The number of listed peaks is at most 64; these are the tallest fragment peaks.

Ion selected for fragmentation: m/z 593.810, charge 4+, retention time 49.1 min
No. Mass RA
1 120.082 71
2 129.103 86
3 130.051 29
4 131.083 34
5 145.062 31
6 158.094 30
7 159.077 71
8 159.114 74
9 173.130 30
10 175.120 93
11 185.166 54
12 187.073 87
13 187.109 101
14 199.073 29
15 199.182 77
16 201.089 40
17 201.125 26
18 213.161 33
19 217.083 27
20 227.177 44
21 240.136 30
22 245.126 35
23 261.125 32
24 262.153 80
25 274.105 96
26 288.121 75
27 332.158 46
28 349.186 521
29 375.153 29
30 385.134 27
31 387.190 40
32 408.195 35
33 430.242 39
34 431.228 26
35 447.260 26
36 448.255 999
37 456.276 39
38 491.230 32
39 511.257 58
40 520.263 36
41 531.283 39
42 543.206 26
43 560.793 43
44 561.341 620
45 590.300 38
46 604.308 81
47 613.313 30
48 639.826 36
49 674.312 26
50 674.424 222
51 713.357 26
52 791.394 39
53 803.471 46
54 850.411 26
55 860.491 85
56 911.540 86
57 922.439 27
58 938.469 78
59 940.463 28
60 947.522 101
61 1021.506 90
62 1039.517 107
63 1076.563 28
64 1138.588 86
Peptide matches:
  VSSEKPYFTVSAESGELLVSSR (99%)
Molecular formula: C104H166N26O37
Theoretical neutral mass: 2371.1907 Da
Explained intensity: 90%
Bond coverage: 17 of 21
Explained peaks: 120.08 imm. F | 131.08 internal SA-28 | 145.06 internal SG | 158.09 y1-17 | 159.08 internal SA | 159.11 a2 | 173.13 internal TV-28 | 175.12 y1 | 185.17 internal LV-28 | 187.07 internal GE | 187.11 b2 | 199.07 internal SE-18 | 199.18 internal LL-28 | 201.09 internal AE | 201.13 internal TV | 213.16 internal LV | 217.08 internal SE | 227.18 internal LL | 245.13 y2-17 | 261.13 internal PY | 262.15 y2 | 274.11 internal ESG | 288.12 internal SAE | 332.16 y3-17 | 349.19 y3 | 375.15 internal SAES | 387.19 internal VSAE | 408.20 internal PYF | 430.24 y4-18 | 431.23 y4-17 | 448.26 y4 | 511.26 b9-18^2 | 520.26 b9^2 | 531.28 b5 | 560.79 b10-18^2 | 561.34 y5 | 604.31 b11-18^2 | 613.31 b11^2 | 639.83 b12-18^2 | 674.42 y6 | 713.36 b13^2 | 791.39 b7 | 803.47 y7 | 860.49 y8 | 938.47 b8 | 947.52 y9 | 1021.51 b9-18 | 1039.52 b9 | 1076.56 y10 | 1138.59 b10

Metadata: This one is from Homo sapiens. enzyme=trypsin. Method used for fragmentation: HCD.